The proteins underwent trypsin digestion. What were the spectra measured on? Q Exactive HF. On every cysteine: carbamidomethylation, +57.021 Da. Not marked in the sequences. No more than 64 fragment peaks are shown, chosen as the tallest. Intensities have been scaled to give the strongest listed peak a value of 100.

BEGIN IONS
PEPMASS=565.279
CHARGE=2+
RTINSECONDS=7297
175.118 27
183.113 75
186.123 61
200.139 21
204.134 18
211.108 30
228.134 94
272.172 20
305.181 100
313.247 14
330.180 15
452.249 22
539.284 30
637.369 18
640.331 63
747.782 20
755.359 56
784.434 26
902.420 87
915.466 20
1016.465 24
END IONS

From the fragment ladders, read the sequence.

The precursor at m/z 565.279 with charge 2+ has a neutral mass of 1128.543 Da.

From the C-terminus, the y series, with water plus one proton (19.018) as its origin:
y2 204.134: +185.116 = a gap, perhaps G + K
y3 305.181: +101.047 = T
y4 452.249: +147.068 = F
y5 539.284: +87.035 = S
y6 640.331: +101.047 = T
y7 755.359: +115.028 = D
y8 902.420: +147.061 = F
y9 1016.465: +114.045 = N
Last y -> MH+ (whole peptide): 113.09 = L/I

These singly charged ions give only part of the sequence: LNFDTSFT<185.116>. Each L may be isoleucine.

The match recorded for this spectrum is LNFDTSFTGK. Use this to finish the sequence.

- GK: calculated 185.116, observed 185.116
Total: 1128.545 Da calculated, 1128.543 Da from the precursor.

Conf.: secure, 99%
Peak assignments: {"y(3)": 305.181, "b(2)": 228.134, "y(8)": 902.420, "y(6)": 640.331, "y(2)-H2O": 186.123, "y(7)": 755.359, "b(2)-NH3": 211.108, "y(5)": 539.284, "y(9)": 1016.465, "y(4)": 452.249, "a(2)": 200.139, "y(2)": 204.134}